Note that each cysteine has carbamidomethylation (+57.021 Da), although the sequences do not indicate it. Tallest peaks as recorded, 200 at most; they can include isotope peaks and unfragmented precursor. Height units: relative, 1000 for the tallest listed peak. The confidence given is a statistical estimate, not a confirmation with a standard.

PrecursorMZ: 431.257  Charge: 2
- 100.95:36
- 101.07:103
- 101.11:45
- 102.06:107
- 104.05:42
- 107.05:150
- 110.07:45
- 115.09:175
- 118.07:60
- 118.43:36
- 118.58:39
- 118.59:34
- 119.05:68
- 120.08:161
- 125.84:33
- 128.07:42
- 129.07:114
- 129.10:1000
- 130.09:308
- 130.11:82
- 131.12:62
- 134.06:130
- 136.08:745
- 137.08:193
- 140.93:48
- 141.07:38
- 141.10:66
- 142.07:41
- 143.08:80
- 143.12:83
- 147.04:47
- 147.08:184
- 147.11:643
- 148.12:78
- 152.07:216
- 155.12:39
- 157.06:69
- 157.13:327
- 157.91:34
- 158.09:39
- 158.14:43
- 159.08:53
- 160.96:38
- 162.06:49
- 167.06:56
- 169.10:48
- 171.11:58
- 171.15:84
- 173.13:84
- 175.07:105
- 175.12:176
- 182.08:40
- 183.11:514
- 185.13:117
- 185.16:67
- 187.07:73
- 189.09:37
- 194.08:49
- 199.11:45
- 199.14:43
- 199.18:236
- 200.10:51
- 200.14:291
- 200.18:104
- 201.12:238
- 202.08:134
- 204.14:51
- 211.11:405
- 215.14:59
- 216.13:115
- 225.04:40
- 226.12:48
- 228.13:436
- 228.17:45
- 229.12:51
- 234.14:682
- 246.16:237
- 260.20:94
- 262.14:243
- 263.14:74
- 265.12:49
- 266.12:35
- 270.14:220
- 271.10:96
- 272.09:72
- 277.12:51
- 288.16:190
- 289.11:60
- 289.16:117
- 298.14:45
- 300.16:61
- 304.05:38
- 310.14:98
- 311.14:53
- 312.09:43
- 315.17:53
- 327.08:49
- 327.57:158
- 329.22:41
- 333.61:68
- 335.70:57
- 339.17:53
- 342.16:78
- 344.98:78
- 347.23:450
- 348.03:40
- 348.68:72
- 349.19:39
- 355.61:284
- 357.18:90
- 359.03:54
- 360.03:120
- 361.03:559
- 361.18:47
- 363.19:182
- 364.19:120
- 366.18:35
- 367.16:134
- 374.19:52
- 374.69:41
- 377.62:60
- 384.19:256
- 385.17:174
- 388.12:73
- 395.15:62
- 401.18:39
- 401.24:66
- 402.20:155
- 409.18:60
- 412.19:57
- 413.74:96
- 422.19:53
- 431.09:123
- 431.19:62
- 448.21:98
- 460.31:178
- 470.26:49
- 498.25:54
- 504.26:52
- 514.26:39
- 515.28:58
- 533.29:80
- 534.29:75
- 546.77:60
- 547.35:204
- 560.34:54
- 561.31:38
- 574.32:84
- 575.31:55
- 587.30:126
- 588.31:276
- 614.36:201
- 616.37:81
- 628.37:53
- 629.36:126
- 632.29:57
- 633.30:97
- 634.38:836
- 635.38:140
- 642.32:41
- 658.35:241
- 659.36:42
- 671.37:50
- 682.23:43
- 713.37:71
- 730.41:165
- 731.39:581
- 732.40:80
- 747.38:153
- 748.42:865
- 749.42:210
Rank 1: LNSSIISK
Reliability: firm, 99%
Monoisotopic mass: 860.4967 Da | Cleavages seen: 7 of 7 | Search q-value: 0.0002 | Protein: Uncharacterized protein (AXG93_4193s1450, A0A176W3Z4) | Residues: 149-156 | Order taken from the database: none
Peak labels:
| m/z | ion |
|---|---|
| 101.11 | Imm-K |
| 129.10 | y(1)-H2O |
| 130.09 | y(1)-NH3 |
| 130.11 | y(1)-H2O iso1 |
| 147.11 | y(1) |
| 148.12 | y(1) iso1 |
| 200.14 | a(2) |
| 211.11 | b(2)-NH3 |
| 216.13 | y(2)-H2O |
| 228.13 | b(2) |
| 234.14 | y(2) |
| 270.14 | SSI-H2O internal |
| 271.10 | NSS-H2O internal |
| 288.16 | SSI internal |
| 289.11 | NSS internal |
| 298.14 | b(3)-NH3 |
| 315.17 | b(3) |
| 329.22 | y(3)-H2O |
| 347.23 | y(3) |
| 384.19 | b(4)-H2O |
| 385.17 | b(4)-NH3 |
| 401.24 | SSII internal |
| 402.20 | b(4) |
| 460.31 | y(4) |
| 498.25 | b(5)-NH3 |
| 515.28 | b(5) |
| 547.35 | y(5) |
| 616.37 | y(6)-H2O |
| 628.37 | b(6) |
| 634.38 | y(6) |
| 730.41 | y(7)-H2O |
| 731.39 | y(7)-NH3 |
| 732.40 | y(7)-NH3 iso1 |
| 748.42 | y(7) |
| 749.42 | y(7) iso1 |

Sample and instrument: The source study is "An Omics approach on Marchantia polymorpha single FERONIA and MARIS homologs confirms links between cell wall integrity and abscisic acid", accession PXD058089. The specimen is from Marchantia polymorpha. Sample details: run type: fraction series; material: thallus with rhizoids; pooled conditions: Tak-1, Tak-2, Mpfer-1, Mpmri-1; extract: strong cation exchange fractionation; fraction: SCX fraction 6. Digestion of the proteins employed trypsin. Acquired on Q Exactive Plus with HCD.